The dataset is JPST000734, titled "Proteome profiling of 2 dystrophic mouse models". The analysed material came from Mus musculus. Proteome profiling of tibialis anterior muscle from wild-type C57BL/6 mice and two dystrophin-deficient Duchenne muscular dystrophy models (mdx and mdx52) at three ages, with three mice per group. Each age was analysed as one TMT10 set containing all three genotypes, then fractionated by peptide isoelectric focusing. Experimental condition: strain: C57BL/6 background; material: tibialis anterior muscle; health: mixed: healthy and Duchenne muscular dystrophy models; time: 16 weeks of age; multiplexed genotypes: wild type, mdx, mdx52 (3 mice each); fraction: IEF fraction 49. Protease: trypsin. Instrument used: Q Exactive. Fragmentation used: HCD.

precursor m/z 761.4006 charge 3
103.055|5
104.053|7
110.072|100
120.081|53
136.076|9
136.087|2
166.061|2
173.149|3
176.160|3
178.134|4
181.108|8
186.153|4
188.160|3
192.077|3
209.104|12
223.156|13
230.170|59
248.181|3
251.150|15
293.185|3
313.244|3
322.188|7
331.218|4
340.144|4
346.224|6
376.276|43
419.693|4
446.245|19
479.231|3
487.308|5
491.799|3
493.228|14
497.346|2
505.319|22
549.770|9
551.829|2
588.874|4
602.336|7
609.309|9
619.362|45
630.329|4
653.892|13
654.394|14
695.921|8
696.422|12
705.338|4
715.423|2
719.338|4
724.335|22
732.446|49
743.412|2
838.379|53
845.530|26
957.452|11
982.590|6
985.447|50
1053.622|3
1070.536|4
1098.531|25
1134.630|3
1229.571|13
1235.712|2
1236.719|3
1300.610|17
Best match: (tmt)-TDYDNFLMAHLINEK(tmt)
Conf.: 0.99
Competing matches: none close
Mods: a TMT 6/10/11-plex tag on the N-terminus and a TMT 6/10/11-plex tag on K15
Calculated monoisotopic mass: 2281.1818 Da
Precursor mass error: -0.8 ppm
Bonds covered: 14 of 14
Precursor neutral mass: 2281.180 Da
Order not fixed by the main ion series: none
Explained peaks:
ion	m/z
Imm-M	104.05
Imm-H	110.07
Imm-F	120.08
Imm-Y	136.08
internal-AH-CO	181.11
internal-AH	209.10
internal-HL-CO	223.16
cleaved tag	230.17
internal-HL	251.15
internal-AHL	322.19
b(1)	331.22
internal-MAH	340.14
y(1)	376.28
b(2)	446.25
y(2)-H2O	487.31
y(6)^2	491.80
y(2)	505.32
y(3)-NH3	602.34
b(3)	609.31
y(3)	619.36
y(4)-NH3	715.42
b(10)^2	719.34
b(4)	724.34
y(4)	732.45
b(5)	838.38
y(5)	845.53
a(6)	957.45
y(6)	982.59
b(6)	985.45
y(7)	1053.62
a(7)	1070.54
b(7)	1098.53
b(8)	1229.57
b(9)	1300.61